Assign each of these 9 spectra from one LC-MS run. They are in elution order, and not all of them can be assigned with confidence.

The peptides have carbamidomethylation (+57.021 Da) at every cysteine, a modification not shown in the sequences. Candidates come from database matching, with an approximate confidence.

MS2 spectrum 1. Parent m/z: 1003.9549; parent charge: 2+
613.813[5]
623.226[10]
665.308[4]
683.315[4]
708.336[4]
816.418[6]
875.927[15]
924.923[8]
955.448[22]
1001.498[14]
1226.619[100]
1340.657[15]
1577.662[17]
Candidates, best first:
1. SAPS(+79.97)PFNPQGQSQITDPR | fairly confident
Protein match: Runt-related transcription factor 2 (RUNX2, Q13950)
Protein positions: 272-289
Assignments: 816.418 = y_7, 1001.498 = y_9, 1226.619 = y_11, 613.813 = y_11^2, 1340.657 = y_12, 924.923 = y_16^2, 875.927 = y_16-98^2, 683.315 = b_7-98, 623.226 = int. PS(+79.97)PFN

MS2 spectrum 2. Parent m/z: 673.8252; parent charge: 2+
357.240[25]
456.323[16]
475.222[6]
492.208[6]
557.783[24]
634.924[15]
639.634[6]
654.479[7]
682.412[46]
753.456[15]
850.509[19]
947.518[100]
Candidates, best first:
1. TMPS(+79.97)PAPEVPLK | fairly confident
Protein match: Nuclear pore complex protein Nup98-Nup96 (NUP98, P52948)
Protein positions: 1096-1107
Assignments: 456.323 = y_4, 682.412 = y_6, 753.456 = y_7, 850.509 = y_8, 557.783 = y_10^2

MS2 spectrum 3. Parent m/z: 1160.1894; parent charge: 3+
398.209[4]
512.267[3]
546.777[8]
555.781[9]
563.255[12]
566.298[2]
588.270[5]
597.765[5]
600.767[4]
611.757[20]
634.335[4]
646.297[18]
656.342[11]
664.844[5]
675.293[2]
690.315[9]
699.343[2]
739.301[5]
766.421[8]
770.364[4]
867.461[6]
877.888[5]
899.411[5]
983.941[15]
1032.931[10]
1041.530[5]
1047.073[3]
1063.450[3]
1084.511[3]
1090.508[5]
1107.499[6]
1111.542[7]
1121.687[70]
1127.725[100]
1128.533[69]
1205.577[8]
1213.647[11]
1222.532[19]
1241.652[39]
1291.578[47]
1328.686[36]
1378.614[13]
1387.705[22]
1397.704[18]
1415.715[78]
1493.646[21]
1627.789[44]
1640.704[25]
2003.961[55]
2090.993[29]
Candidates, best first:
1. RPPSQSLTSSSLSSPDIFDSPS(+79.97)PEEDKEEHI | confident
Protein match: SH3 domain-containing kinase-binding protein 1 (SH3KBP1, Q96B97)
Protein positions: 490-520
Assignments: 398.209 = y_3, 770.364 = y_6, 899.411 = y_7, 563.255 = y_9^2, 566.298 = b_5, 766.421 = b_7, 867.461 = b_8, 1041.530 = b_10, 1241.652 = b_12, 1328.686 = b_13, 664.844 = b_13^2, 1415.715 = b_14, 1627.789 = b_16, 1107.499 = y_9-18, 597.765 = y_10-98^2, 1291.578 = y_11-98, 646.297 = y_11-98^2, 1378.614 = y_12-98, 1493.646 = y_13-98, 1640.704 = y_14-98, 512.267 = b_10-18^2, 1111.542 = b_11-17, 555.781 = b_11-18^2, 656.342 = b_13-17^2, 1397.704 = b_14-18, 699.343 = b_14-18^2, 1128.533 = b_22-98^2, 1213.647 = a_12, 588.270 = int. PDIFD

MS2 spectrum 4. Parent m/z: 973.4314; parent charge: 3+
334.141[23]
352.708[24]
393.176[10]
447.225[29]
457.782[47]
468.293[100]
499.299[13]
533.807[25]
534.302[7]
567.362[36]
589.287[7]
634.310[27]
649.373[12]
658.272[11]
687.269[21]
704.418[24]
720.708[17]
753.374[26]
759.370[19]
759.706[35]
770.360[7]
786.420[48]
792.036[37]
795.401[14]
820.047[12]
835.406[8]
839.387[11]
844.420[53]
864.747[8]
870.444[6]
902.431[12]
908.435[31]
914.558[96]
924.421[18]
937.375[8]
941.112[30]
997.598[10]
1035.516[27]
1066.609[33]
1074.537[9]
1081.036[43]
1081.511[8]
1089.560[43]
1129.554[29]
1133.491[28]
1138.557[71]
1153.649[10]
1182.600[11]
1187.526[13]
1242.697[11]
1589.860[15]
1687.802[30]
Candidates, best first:
1. ISYT(+79.97)PPES(+79.97)PVPSYASST(+79.97)PLHVPVPR | tentative
2. IS(+79.97)YTPPES(+79.97)PVPSYASST(+79.97)PLHVPVPR | doubtful
Same sequence; the site is what is uncertain.
Protein match: Transcription factor ETV6 (ETV6, P41212)
Protein positions: 15-39
Assignments, taking the likeliest candidate: 468.293 = y_4, 567.362 = y_5, 704.418 = y_6, 352.708 = y_6^2, 914.558 = y_8, 457.782 = y_8^2, 1182.600 = y_10, 1687.802 = y_15, 844.420 = y_15^2, 1187.526 = y_21^2, 997.598 = y_9-98, 499.299 = y_9-98^2, 1242.697 = y_12-98, 1589.860 = y_15-98, 835.406 = y_15-18^2, 1138.557 = y_21-98^2, 447.225 = b_4-98, 770.360 = b_7-98, 937.375 = b_8-98, 1133.491 = b_10-98, 687.269 = int. PPES(+79.97)PV

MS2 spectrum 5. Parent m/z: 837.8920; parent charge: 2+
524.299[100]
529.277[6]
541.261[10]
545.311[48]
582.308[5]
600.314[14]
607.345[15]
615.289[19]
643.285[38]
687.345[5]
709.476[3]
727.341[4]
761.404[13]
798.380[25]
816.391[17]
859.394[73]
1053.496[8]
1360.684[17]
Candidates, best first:
1. TQLWASEPGT(+79.97)PPLPT | confident
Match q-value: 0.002
Protein match: Serrate RNA effector molecule homolog (SRRT, Q9BXP5)
Protein positions: 535-549
Assignments: 859.394 = y_8, 529.277 = b_4, 600.314 = b_5, 687.345 = b_6, 816.391 = b_7, 607.345 = y_6-98, 582.308 = b_5-18, 798.380 = b_7-18, 1053.496 = b_10-98, 1360.684 = b_13-98, 643.285 = int. PGT(+79.97)PPL

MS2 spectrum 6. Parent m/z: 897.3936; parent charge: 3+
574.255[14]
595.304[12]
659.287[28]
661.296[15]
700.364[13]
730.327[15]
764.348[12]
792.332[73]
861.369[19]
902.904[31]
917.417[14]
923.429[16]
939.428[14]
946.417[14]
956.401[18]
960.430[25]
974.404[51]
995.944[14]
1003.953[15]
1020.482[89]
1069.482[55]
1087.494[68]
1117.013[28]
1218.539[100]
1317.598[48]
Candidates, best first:
1. EDLAYMNHIMVSVS(+79.97)PPEEHAMPI | leaning
2. EDLAYMNHIMVS(+79.97)VSPPEEHAMPI | doubtful
Same sequence; the site is what is uncertain.
Protein match: Transcription factor ETV6 (ETV6, P41212)
Protein positions: 310-332
Assignments, taking the likeliest candidate: 923.429 = y_8, 1020.482 = y_9, 974.404 = b_8, 1087.494 = b_9, 1218.539 = b_10, 1317.598 = b_11, 574.255 = b_5-18, 956.401 = b_8-18, 1069.482 = b_9-18, 1117.013 = b_20-98^2, 661.296 = int. PPEEHA

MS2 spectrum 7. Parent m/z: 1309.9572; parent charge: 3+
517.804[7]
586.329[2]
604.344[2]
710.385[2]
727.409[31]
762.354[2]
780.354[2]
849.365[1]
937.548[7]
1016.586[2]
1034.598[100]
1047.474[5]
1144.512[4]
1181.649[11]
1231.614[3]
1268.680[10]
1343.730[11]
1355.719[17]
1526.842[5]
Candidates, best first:
1. FTSSQTQS(+79.97)PTPPKPPS(+79.97)PSFELGLSSFPPLPGAAGNLK at M+1 | doubtful
2. FTSSQTQSPT(+79.97)PPKPPS(+79.97)PSFELGLSSFPPLPGAAGNLK at M+1 | doubtful
3. FTSSQTQS(+79.97)PTPPKPPSPS(+79.97)FELGLSSFPPLPGAAGNLK at M+1 | doubtful
4. FTSSQTQSPT(+79.97)PPKPPSPS(+79.97)FELGLSSFPPLPGAAGNLK at M+1 | doubtful
Same sequence; the site is what is uncertain.
Assignments, taking the likeliest candidate: 727.409 = y_8, 937.548 = y_10, 1034.598 = y_11, 517.804 = y_11^2, 1181.649 = y_12, 1268.680 = y_13, 1355.719 = y_14, 780.354 = b_7, 710.385 = y_8-17, 762.354 = b_7-18, 849.365 = b_8-98, 1047.474 = b_10-98, 1144.512 = b_11-98

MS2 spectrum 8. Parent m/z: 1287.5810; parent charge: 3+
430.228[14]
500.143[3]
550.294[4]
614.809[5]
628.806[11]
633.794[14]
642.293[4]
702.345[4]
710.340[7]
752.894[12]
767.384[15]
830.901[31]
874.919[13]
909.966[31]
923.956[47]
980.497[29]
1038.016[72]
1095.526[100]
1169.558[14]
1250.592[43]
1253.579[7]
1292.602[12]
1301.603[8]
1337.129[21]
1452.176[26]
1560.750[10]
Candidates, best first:
1. NRPEERPTFEYIQSVLDDFYTATESQY(+79.97)QQQP at M+1 | leaning
2. NRPEERPTFEYIQSVLDDFY(+79.97)TATESQYQQQP at M+1 | doubtful
3. NRPEERPTFEYIQSVLDDFYTATES(+79.97)QYQQQP at M+1 | doubtful
Same sequence; the site is what is uncertain.
Assignments, taking the likeliest candidate: 980.497 = b_8, 628.806 = b_10^2, 710.340 = b_11^2, 830.901 = b_13^2, 923.956 = b_15^2, 1038.016 = b_17^2, 1095.526 = b_18^2, 1250.592 = b_20^2, 1292.602 = b_21-17^2

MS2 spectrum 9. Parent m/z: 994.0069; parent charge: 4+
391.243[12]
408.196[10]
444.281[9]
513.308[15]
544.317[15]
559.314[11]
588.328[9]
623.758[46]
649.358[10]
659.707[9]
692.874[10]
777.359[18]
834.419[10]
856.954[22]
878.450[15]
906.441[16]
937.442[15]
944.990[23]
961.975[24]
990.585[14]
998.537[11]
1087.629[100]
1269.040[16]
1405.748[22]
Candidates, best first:
1. YLMLPAPM(+15.99)LGSAETPPPVPAPGS(+79.97)PVSGSSPFATQVGVIR at M+1 | tentative
Assignments: 990.585 = y_9, 1087.629 = y_10, 544.317 = y_10^2, 1405.748 = y_14, 961.975 = y_19^2, 408.196 = b_3

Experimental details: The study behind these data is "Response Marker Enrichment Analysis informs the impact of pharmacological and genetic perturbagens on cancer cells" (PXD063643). Sample: Homo sapiens. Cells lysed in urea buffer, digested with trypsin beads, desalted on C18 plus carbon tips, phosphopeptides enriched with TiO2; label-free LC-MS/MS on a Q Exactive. Sample conditions: strain: MV4-11; material: acute myeloid leukaemia cell line cells; health: acute myeloid leukaemia; extract: phosphopeptide enrichment (TiO2). Digestion: trypsin. MS used: Q Exactive.